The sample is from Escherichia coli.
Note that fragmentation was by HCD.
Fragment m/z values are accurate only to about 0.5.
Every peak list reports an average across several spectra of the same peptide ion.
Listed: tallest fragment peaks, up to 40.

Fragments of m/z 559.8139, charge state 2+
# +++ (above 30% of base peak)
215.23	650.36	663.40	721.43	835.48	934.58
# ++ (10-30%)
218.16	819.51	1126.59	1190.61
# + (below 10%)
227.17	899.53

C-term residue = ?
Lysine, K.

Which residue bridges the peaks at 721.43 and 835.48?
The residue mass of asparagine (N) is 114.04, which matches the gap of 114.05.

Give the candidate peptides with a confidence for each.
#1 LAVNAGDFIAK	0.99

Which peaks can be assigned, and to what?
218.16 (y2) | 650.36 (y6) | 721.43 (y7) | 835.48 (y8) | 934.58 (y9)